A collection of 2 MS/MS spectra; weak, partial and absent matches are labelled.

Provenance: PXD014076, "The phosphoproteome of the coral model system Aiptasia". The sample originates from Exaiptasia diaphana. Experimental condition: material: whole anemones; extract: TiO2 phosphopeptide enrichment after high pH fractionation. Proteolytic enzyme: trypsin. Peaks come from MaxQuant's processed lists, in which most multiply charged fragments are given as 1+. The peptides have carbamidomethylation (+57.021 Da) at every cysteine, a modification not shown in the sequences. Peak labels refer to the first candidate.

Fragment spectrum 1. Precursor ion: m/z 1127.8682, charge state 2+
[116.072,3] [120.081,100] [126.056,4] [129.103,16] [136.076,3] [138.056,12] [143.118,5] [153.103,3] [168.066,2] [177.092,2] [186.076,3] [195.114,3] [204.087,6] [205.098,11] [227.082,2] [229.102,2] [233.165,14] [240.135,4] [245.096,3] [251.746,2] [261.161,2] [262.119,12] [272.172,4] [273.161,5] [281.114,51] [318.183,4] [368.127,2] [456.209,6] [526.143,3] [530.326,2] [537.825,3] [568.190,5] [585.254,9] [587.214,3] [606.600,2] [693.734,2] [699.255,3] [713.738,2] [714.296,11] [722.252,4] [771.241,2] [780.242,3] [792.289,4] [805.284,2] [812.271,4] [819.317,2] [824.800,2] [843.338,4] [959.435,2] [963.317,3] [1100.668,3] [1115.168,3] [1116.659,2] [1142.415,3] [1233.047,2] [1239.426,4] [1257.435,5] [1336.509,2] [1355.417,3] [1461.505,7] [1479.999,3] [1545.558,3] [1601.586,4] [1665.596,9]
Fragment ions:
281.114: y2 +FD
812.271: b6
240.135: b2-H2O
456.209: b4-H3PO4
585.254: b5-H3PO4
714.296: b6-H3PO4
843.338: b7-H3PO4
1355.417: b11-H3PO4
780.242: b13-H3PO4^2
205.098: internal GF
233.165: internal LF-CO
261.161: internal LF
262.119: internal GFG
318.183: internal FGL
120.081: F immonium
Top candidate: KEES[+79.9663]EEES[+79.9663]DDDM[+15.9949]GFGLFD
Confidence: 90%
Chemical formula: C86H125N19O46P2S | Theoretical neutral mass: 2253.7222 Da | Explained intensity: 57% | Organism: Exaiptasia diaphana | Measured neutral mass: 2253.722 Da | Order not fixed by the main ion series: K1-E6, E7-L16, F17-D18

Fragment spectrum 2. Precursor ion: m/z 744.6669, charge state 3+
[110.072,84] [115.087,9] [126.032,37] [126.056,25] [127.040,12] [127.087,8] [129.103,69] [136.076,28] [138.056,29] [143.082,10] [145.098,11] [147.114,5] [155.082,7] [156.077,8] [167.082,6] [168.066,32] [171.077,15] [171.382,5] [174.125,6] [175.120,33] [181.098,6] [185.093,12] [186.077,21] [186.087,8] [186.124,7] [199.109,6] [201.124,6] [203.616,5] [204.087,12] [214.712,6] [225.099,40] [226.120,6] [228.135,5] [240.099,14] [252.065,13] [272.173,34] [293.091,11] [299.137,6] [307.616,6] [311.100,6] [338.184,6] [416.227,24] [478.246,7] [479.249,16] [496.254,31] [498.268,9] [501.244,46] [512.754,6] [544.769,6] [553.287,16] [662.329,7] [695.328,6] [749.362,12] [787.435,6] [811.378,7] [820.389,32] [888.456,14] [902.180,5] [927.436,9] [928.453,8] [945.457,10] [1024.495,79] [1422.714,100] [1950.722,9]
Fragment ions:
175.120: y1 +R
272.173: y2 +P
416.227: y4 +GS
553.287: y5 +H
225.099: b2 +HS
338.184: b3 +I
496.254: b5 +SA
1024.495: y10-H3PO4
512.754: y10-H3PO4^2
478.246: b5-H2O
662.329: b7-H2O
749.362: b8-H2O
110.072: H immonium
Top candidate: HSISAPSSANASPTGS[+79.9663]FHGSPR
Confidence: 60%
Lower-ranked matches: HSISAPSSANASPT[+79.9663]GSFHGSPR, 20%
Too few site-determining ions to place the modification firmly.
Organism: Exaiptasia diaphana | Measured neutral mass: 2230.979 Da